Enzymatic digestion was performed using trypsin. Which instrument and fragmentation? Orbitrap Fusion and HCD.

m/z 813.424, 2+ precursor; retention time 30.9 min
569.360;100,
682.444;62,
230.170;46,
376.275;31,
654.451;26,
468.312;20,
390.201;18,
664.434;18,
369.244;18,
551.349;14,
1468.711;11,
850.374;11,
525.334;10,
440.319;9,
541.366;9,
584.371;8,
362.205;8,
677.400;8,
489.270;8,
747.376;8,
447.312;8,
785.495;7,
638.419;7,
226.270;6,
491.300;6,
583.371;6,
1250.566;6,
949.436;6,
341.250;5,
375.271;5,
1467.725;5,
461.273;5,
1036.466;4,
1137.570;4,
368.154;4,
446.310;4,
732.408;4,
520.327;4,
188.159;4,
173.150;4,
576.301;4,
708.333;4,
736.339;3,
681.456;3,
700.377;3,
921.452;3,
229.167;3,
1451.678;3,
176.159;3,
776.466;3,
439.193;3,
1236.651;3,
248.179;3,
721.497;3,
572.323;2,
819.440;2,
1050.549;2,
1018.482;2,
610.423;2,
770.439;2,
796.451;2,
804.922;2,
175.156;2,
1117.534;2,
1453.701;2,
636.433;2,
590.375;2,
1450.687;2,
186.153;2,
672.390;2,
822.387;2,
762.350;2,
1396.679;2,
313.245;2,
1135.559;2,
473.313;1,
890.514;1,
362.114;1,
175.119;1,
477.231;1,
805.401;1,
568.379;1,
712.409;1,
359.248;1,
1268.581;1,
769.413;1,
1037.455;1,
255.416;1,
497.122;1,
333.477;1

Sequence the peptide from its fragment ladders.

The neutral mass of the precursor (m/z 813.424, 2+) is 1624.833 Da.

y ladder, read from the C-terminal end, beginning with water plus a proton (19.018):
y1 376.275: +357.257 = K(+229.16)
y2 491.300: +115.025 = D
y3 590.375: +99.075 = V
y4 677.400: +87.025 = S
y5 776.466: +99.066 = V
y6 890.514: +114.048 = N
y7 1050.549: +160.035 = C(+57.02)
y8 1137.570: +87.021 = S
y9 1236.651: +99.081 = V
From the last y ion up to MH+: 389.19 = C(+57.02) with the terminal +229.16

We read the b series from the N-terminus, starting from a proton (1.007):
b1 390.201: +389.194 = C(+57.02) with the terminal +229.16
b2 489.270: +99.069 = V
b3 576.301: +87.031 = S
b4 736.339: +160.038 = C(+57.02)
b5 850.374: +114.035 = N
b6 949.436: +99.062 = V
b7 1036.466: +87.030 = S
b9 1250.566: +214.100 = a gap, perhaps D + V
The gap from the last b ion to the whole peptide (MH+, less water) is 357.26, which corresponds to K(+229.16)

The assignment is (+229.16)-C(+57.02)VSC(+57.02)NVSVDK(+229.16), and calculation gives its mass as 1624.832 Da.

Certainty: confident, 99%
Peak assignments:
376.275  y1
491.300  y2
590.375  y3
677.400  y4
776.466  y5
890.514  y6
1050.549  y7
1137.570  y8
1236.651  y9
390.201  b1
489.270  b2
576.301  b3
736.339  b4
850.374  b5
949.436  b6
1036.466  b7
1135.559  b8
1250.566  b9
359.248  y1-NH3
1018.482  b7-H2O
1117.534  b8-H2O
362.205  a1
461.273  a2
708.333  a4
921.452  a6
804.922  precursor-NH3²⁺
362.114  int SC(+57.02)N
230.170  whole tag